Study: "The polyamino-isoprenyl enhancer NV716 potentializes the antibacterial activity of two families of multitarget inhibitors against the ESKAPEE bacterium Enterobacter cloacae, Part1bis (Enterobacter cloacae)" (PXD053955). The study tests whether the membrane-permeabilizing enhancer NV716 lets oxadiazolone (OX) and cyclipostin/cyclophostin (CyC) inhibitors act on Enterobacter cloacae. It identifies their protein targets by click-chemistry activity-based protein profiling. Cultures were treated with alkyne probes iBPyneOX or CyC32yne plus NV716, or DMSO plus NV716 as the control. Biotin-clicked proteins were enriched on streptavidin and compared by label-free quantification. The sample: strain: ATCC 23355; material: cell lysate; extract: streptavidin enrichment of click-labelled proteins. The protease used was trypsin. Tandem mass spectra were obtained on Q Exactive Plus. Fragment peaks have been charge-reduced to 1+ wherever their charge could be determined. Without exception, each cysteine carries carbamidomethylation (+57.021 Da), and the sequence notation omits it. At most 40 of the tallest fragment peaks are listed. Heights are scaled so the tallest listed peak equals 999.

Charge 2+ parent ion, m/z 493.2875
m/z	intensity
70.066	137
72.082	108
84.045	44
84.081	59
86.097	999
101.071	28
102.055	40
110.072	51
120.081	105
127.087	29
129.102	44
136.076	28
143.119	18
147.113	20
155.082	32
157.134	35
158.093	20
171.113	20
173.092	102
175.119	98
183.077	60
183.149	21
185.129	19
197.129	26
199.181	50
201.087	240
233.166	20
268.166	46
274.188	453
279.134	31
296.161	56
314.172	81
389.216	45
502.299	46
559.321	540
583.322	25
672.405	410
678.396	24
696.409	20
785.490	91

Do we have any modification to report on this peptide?
Nope.

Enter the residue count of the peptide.
Number of residues: 9.

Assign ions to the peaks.
175.119: y1 +R
274.188: y2 +V
389.216: y3 +D
502.299: y4 +L
559.321: y5 +G
672.405: y6 +L
785.490: y7 +I
201.087: b2 +EA
314.172: b3 +I
158.093: y1-17
183.077: b2-18
296.161: b3-18
102.055: a1
173.092: a2
143.119: int LG-28
157.134: int AI-28
171.113: int LG
185.129: int AI
72.082: V immonium
84.045: E-18 immonium
86.097: L/I immonium

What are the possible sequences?
EAILGLDVR (0.99)

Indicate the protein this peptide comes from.
Anaerobic glycerol-3-phosphate dehydrogenase subunit B (glpB, A0A7H8UI39), residues 314 to 322.

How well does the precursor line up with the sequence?
Error in ppm: +0.1 (calculated m/z 493.2875).